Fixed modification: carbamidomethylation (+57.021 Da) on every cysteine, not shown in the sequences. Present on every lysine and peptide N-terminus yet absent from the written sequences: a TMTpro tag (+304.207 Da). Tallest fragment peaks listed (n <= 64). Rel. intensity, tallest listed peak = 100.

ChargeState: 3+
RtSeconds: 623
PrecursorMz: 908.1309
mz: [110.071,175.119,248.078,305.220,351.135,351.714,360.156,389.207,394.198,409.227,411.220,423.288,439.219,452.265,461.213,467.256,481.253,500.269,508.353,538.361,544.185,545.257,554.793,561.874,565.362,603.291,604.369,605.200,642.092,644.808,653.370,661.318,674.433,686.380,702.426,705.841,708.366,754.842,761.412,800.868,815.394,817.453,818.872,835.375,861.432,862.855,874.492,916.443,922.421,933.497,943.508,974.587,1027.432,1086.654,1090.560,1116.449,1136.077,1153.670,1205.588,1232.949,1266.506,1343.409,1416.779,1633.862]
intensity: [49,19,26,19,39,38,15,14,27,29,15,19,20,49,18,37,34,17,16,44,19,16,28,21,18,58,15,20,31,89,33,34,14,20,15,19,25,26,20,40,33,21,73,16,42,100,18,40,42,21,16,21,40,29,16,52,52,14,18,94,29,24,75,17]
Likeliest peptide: FIHDGSEDTSDQLVLEVSVTAR (confidence 99%)
Modified residues: only the fixed ones
Formula: C111[13C]7H189N29[15N]2O42
Mass error: -2.7 ppm
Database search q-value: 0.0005
Source protein: Chondroitin sulfate proteoglycan 4 (CSPG4, Q6UVK1)
Species: Homo sapiens
Neutral mass: 2721.371 Da
Residues the ladder does not order: S10-D11, L13-L15, E16-A21
Matched peaks: 110.07 = imm H | 175.12 = y1 | 351.71 = b3 2+ | 409.23 = b4 2+ | 481.25 = b6 2+ | 565.36 = b2 | 603.29 = b8 2+ | 644.81 = b9-H2O 2+ | 674.43 = a3 | 702.43 = b3 | 754.84 = b11 2+ | 761.41 = y7 | 817.45 = b4 | 818.87 = b12 2+ | 874.49 = b5 | 916.44 = b14-NH3 2+ | 943.51 = b6-H2O | 1086.65 = y10 | 1090.56 = b7 | 1136.08 = y21 2+ | 1205.59 = b8 | 1416.78 = y13

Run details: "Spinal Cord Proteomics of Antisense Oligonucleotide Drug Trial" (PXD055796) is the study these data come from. Species: Homo sapiens. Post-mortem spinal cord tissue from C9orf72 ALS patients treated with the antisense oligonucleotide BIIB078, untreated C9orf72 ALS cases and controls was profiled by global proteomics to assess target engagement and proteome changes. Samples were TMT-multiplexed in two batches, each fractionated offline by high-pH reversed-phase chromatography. Sample details: run type: fraction series; material: spinal cord tissue; extract: high-pH reversed-phase peptide fraction; fraction: 60. Digested with trypsin. Setup: Orbitrap Astral, HCD.